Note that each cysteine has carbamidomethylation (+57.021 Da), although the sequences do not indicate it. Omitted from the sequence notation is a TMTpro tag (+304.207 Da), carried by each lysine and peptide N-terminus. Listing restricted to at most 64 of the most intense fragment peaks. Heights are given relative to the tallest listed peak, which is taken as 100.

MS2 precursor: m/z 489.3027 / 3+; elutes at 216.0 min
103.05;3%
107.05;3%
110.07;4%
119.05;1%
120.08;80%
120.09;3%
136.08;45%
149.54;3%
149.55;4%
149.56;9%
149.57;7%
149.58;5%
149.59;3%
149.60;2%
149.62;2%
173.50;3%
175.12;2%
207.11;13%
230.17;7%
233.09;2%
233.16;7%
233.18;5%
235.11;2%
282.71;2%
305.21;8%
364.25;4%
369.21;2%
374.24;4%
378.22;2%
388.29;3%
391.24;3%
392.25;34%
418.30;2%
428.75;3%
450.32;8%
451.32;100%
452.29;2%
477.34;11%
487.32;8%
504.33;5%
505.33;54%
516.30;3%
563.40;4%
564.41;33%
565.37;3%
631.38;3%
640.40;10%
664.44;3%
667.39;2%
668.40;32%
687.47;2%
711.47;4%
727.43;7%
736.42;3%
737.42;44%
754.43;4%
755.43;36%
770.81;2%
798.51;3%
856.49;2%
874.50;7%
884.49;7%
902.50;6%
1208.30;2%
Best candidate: SLYSFIK (very strong)
Monoisotopic mass: 1464.8837 Da | Matched intensity: 80% | Stretches of unproven order: none
Peak assignments: 120.08 [immonium F]; 136.08 [immonium Y]; 207.11 [int. SF-CO]; 235.11 [int. SF]; 282.71 [y2(2+)]; 305.21 [tag ion]; 364.25 [a1]; 391.24 [y4-NH3(2+)]; 392.25 [b1]; 451.32 [y1]; 477.34 [a2]; 487.32 [b2-H2O]; 505.33 [b2]; 564.41 [y2]; 640.40 [a3]; 668.40 [b3]; 711.47 [y3]; 727.43 [a4]; 737.42 [b4-H2O]; 755.43 [b4]; 798.51 [y4]; 874.50 [a5]; 884.49 [b5-H2O]; 902.50 [b5]

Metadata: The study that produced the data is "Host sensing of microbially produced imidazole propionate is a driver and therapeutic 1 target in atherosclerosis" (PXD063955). Sample from Mus musculus. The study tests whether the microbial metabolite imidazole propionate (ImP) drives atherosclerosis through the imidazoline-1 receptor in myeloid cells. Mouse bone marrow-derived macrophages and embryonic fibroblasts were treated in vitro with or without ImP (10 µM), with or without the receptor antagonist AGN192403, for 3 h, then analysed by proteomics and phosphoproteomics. For digestion, trypsin was used. Acquisition: HCD on Orbitrap Fusion.